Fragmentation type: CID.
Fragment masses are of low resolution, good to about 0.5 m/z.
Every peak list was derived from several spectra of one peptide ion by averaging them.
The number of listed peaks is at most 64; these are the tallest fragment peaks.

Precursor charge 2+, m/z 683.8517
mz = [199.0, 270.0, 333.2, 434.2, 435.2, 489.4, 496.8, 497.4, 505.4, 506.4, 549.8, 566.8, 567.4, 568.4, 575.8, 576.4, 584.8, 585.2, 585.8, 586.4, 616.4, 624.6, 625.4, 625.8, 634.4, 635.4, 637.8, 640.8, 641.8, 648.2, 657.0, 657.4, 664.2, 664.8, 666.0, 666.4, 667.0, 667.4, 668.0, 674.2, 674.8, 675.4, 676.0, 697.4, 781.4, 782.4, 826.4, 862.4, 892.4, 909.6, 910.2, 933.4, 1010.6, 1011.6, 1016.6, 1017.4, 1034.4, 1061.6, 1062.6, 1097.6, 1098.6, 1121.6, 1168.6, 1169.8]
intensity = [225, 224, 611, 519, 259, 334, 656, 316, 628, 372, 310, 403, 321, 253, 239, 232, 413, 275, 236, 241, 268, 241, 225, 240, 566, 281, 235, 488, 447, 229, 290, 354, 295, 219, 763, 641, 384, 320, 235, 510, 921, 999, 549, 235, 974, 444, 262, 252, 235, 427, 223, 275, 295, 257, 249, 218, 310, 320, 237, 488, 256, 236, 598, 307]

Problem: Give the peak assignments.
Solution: 333.2: y3, 434.2: y4, 505.4: y5, 634.4: y6, 781.4: y7, 909.6: y8, 1010.6: y9, 1097.6: y10, 1168.6: y11, 584.8: y11++, 586.4: b6, 862.4: b8, 933.4: b9, 1121.6: b11, 616.4: y6-H2O, 1016.6: b10-H2O, 674.8: precursor-H2O++, 635.4: y6 isotope, 782.4: y7 isotope, 1098.6: y10 isotope

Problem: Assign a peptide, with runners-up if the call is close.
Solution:
- VVASTQFEATSAR, confident, 99%

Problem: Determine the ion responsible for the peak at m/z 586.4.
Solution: The ion observed at m/z 586.4 is b6. It represents the first 6 residues (VVASTQ), charge 1+.